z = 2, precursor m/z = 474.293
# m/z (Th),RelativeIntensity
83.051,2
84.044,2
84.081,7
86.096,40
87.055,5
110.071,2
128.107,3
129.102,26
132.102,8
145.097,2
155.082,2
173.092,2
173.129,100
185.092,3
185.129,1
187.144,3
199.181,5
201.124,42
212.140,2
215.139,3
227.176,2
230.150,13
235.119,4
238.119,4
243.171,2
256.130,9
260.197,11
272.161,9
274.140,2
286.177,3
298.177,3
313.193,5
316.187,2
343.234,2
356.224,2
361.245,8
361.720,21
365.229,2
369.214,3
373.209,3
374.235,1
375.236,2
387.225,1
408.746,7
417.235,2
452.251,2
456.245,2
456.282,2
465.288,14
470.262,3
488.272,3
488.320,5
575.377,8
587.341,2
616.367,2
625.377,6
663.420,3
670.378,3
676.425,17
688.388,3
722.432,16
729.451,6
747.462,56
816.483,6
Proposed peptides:
  SLATTLTKI [confident]
Modifications: none; Elemental formula: C42H78N10O14; Source protein: Coatomer subunit beta (COPB1, P53618); Organism: Homo sapiens; Observed mass: 946.571 Da; Order not shown by the fragments: S1-L2, T5-L6
Ions assigned: 173.129 is a(2) | 747.462 is y(7) | 201.124 is b(2) | 86.096 is imm L/I | 676.425 is y(6) | 465.288 is precursor-H2O^2+ | 230.150 is int. TK | 260.197 is y(2) | 272.161 is b(3) | 256.130 is int. ATT-H2O | 361.245 is y(3) | 575.377 is y(5) | 132.102 is y(1) | 408.746 is b(8)^2+ | 84.081 is imm K-NH3 | 816.483 is b(8) | 729.451 is y(7)-H2O | 215.139 is int. TL | 187.144 is int. TL-CO | 688.388 is b(7) | 286.177 is int. LAT | 373.209 is b(4) | 298.177 is int. TTL-H2O | 670.378 is b(7)-H2O | 173.092 is int. AT | 212.140 is int. TK-H2O | 316.187 is int. TTL | 155.082 is int. AT-H2O | 274.140 is int. ATT | 243.171 is y(2)-NH3 | 365.229 is y(7)-H2O^2+ | 343.234 is y(3)-H2O | 145.097 is int. AT-CO | 587.341 is b(6) | 456.245 is b(5)-H2O | 417.235 is int. TTLT | 387.225 is int. LATT | 374.235 is y(7)^2+ | 185.129 is int. LA

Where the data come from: The origin of the sample is Homo sapiens. Take into account that no protease digestion was applied to these peptides. Data were collected with HCD fragmentation on Orbitrap Fusion.